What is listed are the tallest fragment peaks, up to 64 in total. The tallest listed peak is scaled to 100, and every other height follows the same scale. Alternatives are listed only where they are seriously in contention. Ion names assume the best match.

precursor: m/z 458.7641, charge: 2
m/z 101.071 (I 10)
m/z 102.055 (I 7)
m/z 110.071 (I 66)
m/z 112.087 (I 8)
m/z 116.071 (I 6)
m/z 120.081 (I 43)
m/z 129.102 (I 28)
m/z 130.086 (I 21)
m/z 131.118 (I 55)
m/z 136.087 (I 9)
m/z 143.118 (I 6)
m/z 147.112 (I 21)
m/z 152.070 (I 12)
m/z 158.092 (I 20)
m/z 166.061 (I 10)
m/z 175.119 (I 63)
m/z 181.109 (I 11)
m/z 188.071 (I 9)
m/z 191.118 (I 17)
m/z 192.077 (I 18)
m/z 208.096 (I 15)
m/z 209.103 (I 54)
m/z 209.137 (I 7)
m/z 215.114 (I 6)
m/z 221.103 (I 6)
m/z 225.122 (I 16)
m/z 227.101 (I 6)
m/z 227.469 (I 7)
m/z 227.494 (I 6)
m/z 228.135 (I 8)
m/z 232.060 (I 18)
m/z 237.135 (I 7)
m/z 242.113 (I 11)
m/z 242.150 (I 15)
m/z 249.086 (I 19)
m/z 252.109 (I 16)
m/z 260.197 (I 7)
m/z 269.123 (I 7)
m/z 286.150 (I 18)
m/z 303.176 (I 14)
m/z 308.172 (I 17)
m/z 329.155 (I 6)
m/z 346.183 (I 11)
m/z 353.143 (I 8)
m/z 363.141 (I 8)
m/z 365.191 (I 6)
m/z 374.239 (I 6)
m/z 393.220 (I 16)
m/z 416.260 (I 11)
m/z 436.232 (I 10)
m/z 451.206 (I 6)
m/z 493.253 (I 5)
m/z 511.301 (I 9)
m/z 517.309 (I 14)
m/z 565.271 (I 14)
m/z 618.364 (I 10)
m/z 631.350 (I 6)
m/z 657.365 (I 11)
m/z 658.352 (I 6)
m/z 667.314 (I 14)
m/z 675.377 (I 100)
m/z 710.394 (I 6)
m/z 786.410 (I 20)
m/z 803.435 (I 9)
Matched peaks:
175.119 y1 +R
303.176 y2 +Q
416.260 y3 +L
517.309 y4 +T
675.377 y6 +GT
803.435 y7 +Q
242.150 b2 +LQ
158.092 y1-NH3
286.150 y2-NH3
657.365 y6-H2O
658.352 y6-NH3
786.410 y7-NH3
393.220 y7-H2O++
225.122 b2-NH3
101.071 imm. Q
112.087 imm. R-NH3
Shortlist:
* LQGTTLQR	near certain, 99%
Modified residues: none
Chemical formula: C38H69N13O13
Error: -0.1 ppm
Matched intensity: 34%
Cleavages seen: 6 of 7
From protein: Transmembrane protein 223 (TMEM223, A0PJW6)
Precursor neutral mass: 915.514 Da
Cleavage: one end was not made by the enzyme
Residues the ladder does not order: G3-T4

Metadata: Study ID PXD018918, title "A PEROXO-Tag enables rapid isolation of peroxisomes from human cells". This one is from Homo sapiens. Conditions of this sample: strain: HEK293T; material: whole-cell lysate; extract: none (whole-cell digest); pool: Control-PEROXO and HA-PEROXO cells combined, high pH fractionated. The digesting enzyme was trypsin. Mass spectrometer: Q Exactive HF-X.